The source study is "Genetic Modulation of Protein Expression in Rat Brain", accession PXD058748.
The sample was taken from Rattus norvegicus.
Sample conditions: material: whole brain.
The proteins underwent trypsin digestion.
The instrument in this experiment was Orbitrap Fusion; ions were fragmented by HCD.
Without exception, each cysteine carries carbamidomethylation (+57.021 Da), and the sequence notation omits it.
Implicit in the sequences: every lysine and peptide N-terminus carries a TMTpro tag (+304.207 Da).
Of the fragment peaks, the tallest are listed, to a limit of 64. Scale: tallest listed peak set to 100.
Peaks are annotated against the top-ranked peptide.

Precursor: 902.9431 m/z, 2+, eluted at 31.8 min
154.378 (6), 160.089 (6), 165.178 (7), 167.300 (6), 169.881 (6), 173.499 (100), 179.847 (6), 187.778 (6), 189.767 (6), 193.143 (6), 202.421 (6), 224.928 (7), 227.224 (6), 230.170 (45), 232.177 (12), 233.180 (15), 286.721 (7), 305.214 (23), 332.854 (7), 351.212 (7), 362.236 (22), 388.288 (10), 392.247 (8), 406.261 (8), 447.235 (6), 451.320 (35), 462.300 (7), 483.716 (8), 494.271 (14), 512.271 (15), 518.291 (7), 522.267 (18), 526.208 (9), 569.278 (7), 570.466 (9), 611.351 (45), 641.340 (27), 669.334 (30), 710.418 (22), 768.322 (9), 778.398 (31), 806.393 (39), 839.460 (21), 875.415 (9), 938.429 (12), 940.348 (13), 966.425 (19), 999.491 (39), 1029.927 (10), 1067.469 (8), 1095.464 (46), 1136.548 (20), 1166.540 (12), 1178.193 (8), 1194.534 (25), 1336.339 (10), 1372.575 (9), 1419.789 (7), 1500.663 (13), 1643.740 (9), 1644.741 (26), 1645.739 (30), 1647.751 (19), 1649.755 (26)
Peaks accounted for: y1 451.320 | y2 611.351 | y3 710.418 | y4 839.460 | y5 999.491 | y6 1136.548 | b1 362.236 | b2 522.267 | b3 669.334 | b4 806.393 | b5 966.425 | b5++ 483.716 | b6 1095.464 | b7 1194.534 | a2 494.271 | a3 641.340 | a4 778.398 | a5 938.429 | a6 1067.469 | a7 1166.540 | internal HCEV 526.208 | intact tag 305.214
Proposed peptide: GCFHCEVCK
Confidence: confident
Modified residues: only the fixed ones
Chemical formula: C64[13C]14H123N17[15N]4O21S3
Theoretical neutral mass: 1803.8716 Da
Explained intensity: 49%
Bond coverage: 8 of 8
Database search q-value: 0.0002
Protein: Lasp-2 (Nebl, A6JM82)
Residues: 28-36
Measured neutral mass: 1803.872 Da